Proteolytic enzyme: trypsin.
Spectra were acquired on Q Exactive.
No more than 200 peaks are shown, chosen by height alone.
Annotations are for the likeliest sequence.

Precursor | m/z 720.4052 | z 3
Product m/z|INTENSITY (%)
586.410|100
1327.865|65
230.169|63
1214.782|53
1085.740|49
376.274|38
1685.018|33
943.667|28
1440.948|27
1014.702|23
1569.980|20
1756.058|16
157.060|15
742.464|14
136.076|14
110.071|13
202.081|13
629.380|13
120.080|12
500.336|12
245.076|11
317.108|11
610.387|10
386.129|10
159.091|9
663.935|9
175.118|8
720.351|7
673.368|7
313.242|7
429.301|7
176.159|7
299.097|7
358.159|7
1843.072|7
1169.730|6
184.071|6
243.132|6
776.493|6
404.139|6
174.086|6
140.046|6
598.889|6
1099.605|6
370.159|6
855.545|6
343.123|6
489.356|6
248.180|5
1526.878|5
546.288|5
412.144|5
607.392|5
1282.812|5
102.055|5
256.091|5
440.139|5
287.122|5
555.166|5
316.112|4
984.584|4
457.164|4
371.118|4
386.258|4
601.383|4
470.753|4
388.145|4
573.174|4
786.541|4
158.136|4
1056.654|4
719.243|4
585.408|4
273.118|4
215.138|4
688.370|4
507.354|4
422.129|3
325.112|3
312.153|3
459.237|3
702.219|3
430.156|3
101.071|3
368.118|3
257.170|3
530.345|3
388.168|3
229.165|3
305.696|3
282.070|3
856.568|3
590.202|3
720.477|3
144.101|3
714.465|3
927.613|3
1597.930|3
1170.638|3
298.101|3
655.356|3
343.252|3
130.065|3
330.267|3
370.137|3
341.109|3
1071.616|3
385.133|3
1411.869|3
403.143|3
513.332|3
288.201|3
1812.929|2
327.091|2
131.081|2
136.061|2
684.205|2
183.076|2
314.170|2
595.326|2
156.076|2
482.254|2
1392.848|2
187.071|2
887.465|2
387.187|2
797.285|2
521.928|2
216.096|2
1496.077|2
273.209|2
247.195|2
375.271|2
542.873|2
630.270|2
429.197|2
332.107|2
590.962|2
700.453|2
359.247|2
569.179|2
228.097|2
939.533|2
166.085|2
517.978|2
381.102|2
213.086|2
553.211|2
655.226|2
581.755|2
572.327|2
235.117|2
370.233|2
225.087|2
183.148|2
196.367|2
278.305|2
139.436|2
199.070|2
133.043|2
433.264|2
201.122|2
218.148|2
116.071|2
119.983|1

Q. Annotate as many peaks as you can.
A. 376.274 is y1, 489.356 is y2, 586.410 is y3, 943.667 is y4, 1014.702 is y5, 1085.740 is y6, 1214.782 is y7, 1327.865 is y8, 1440.948 is y9, 1569.980 is y10, 1685.018 is y11, 1756.058 is y12, 1843.072 is y13, 317.108 is b3, 404.139 is b4, 590.202 is b6, 359.247 is y1-NH3, 598.889 is y7-H2O^2+, 776.493 is y10-H2O^2+, 299.097 is b3-H2O, 386.129 is b4-H2O, 457.164 is b5-H2O, 573.174 is b6-NH3, 702.219 is b7-NH3, 174.086 is int. NS-CO, 184.071 is int. NS-H2O, 187.071 is int. AD, 202.081 is int. NS, 215.138 is int. EL-CO, 243.132 is int. EL, 245.076 is int. DE, 273.118 is int. NSA, 298.101 is int. ADE-H2O, 314.170 is int. LEA, 316.112 is int. ADE, 358.159 is int. DEL, 388.145 is int. DNSA, 403.143 is int. SADE, 429.197 is int. ADEL, 429.301 is int. AK(+229.16), 500.336 is int. AAK(+229.16), 629.380 is int. EAAK(+229.16), 102.055 is immonium E, 230.169 is whole tag

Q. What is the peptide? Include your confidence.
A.
  SDNSADELLEAAK(+229.16)PLK(+229.16): 95%